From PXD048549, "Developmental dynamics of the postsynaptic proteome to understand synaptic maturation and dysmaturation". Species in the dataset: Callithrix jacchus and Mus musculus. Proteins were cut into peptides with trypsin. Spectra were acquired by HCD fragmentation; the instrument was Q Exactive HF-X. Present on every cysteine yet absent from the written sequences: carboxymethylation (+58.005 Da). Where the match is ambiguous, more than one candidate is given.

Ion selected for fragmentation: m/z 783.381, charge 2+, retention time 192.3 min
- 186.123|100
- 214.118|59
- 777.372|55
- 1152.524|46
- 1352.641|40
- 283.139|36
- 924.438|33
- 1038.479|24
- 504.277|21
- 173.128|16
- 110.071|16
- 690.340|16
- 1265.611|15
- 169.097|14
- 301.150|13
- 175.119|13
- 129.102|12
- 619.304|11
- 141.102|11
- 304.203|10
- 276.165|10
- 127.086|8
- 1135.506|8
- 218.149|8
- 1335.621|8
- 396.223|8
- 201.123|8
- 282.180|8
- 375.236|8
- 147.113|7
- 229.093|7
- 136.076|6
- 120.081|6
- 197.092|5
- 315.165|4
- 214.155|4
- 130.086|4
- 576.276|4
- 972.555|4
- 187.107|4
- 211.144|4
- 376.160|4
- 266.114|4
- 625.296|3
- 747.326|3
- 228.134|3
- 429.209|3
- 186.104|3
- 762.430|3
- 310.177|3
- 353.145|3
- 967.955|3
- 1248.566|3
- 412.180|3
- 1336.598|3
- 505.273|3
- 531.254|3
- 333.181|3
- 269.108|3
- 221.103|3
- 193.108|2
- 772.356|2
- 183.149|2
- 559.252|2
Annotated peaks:
m/z 175.119: y1 +R
m/z 276.165: y2 +T
m/z 375.236: y3 +V
m/z 504.277: y4 +E
m/z 619.304: y5 +D
m/z 690.340: y6 +A
m/z 777.372: y7 +S
m/z 924.438: y8 +F
m/z 1038.479: y9 +N
m/z 1152.524: y10 +N
m/z 1265.611: y11 +L
m/z 1352.641: y12 +S
m/z 214.118: b2 +NV
m/z 301.150: b3 +S
m/z 1135.506: y10-17
m/z 1335.621: y12-17
m/z 197.092: b2-17
m/z 283.139: b3-18
m/z 396.223: b4-18
m/z 625.296: b6-17
m/z 772.356: b7-17
m/z 186.123: a2
m/z 169.097: VS-18 internal
m/z 173.128: SL-28 internal
m/z 187.107: VS internal
m/z 201.123: SL internal
m/z 228.134: LN internal
m/z 229.093: NN internal
m/z 315.165: SLN internal
m/z 376.160: NNF internal
m/z 429.209: SLNN internal
m/z 120.081: F immonium
Assignment: NVSLNNFSADEVTR [99%]
PTMs: none | Share of listed intensity explained: 80% | Bonds covered: 12 of 13 | From protein: NADH dehydrogenase [ubiquinone] 1 alpha subcomplex subunit 2 (APBB3, A0A2R8N2P0) | Organism: Callithrix jacchus | Neutral mass: 1564.747 Da | Order not shown by the fragments: N1-V2